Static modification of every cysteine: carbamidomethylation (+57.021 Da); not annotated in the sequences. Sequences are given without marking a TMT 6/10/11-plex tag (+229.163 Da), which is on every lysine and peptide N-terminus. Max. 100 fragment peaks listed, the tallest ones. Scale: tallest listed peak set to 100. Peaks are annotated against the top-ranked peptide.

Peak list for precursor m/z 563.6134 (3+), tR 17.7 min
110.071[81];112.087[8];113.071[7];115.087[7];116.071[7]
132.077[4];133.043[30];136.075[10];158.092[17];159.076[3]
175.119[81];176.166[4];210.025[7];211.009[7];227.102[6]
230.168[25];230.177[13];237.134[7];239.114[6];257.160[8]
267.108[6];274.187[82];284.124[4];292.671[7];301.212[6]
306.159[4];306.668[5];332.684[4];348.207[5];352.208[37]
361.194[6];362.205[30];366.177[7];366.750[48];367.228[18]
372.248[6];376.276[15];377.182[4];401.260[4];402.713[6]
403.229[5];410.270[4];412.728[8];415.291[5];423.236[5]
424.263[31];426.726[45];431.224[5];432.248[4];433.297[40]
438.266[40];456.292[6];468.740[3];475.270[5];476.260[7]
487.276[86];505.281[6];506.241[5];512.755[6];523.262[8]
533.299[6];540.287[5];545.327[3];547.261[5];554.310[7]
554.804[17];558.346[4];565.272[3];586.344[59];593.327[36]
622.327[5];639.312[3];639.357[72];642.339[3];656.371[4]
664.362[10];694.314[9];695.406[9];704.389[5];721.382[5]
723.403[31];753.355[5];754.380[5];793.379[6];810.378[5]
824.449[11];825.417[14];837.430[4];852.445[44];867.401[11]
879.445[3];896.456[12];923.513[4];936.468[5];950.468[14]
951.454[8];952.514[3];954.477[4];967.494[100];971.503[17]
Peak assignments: immonium H (110.07), b2 (438.27), y2 (433.30), y3 (593.33), immonium C(cam) (133.04), intact tag (230.17), b1 (367.23), y1 (376.28), y6 (867.40), b4 (664.36), b6-H2O++ (402.71), b5++ (361.19), y5 (810.38), y4 (753.36), b5 (721.38), b8 (936.47), b7-H2O++ (431.22), a2 (410.27), y4++ (377.18), b4++ (332.68), b7 (879.45), b8++ (468.74)
ID: HAPEGTGGCCGK
Conf.: 99%
Also possible: none
Formula: C63[13C]8H115N19[15N]2O22S2 | Mass error: +0.5 ppm | Species: Mus musculus | Precursor neutral mass: 1687.818 Da

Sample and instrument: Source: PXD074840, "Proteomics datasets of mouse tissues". Source species: Mus musculus. Experimental condition: strain: C57BL/6N; sex: male and female mixed in TMT set. The digest was prepared with trypsin. Precursors were fragmented using HCD; instrument: Orbitrap Exploris 240.